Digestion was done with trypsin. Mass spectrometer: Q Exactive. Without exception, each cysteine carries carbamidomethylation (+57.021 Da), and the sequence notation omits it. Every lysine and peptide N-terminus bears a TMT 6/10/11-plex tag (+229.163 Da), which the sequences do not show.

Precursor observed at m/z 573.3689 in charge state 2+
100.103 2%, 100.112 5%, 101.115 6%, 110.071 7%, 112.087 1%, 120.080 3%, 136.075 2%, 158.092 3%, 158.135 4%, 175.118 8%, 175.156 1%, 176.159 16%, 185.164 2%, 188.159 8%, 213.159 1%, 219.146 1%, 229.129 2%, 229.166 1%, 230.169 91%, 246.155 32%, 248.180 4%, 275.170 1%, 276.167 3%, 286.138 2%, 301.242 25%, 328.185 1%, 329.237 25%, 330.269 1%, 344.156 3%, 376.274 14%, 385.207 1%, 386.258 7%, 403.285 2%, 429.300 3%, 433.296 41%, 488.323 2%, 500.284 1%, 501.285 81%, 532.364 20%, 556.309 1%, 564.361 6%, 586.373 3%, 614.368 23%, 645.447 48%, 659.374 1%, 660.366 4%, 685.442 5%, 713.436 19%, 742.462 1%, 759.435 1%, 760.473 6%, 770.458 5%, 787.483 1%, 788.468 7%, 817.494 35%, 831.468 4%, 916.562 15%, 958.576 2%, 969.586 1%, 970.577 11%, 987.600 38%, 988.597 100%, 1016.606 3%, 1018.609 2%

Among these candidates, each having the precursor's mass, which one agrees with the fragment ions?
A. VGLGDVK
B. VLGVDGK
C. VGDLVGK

Pick C, VGDLVGK. The b and y ions that match come to 6 for A, 6 for B and 12 for C.

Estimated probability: 0.99
Ion assignments: [(185.164, "internal-LV-CO"), (213.159, "internal-LV"), (230.169, "whole tag"), (286.138, "internal-GDL"), (301.242, "a1"), (328.185, "internal-DLV"), (329.237, "b1"), (376.274, "y1"), (385.207, "internal-GDLV"), (386.258, "b2"), (433.296, "y2"), (501.285, "b3"), (532.364, "y3"), (564.361, "prec-H2O^2+"), (586.373, "a4"), (614.368, "b4"), (645.447, "y4"), (685.442, "a5"), (713.436, "b5"), (742.462, "y5-H2O"), (760.473, "y5"), (770.458, "b6"), (817.494, "y6")]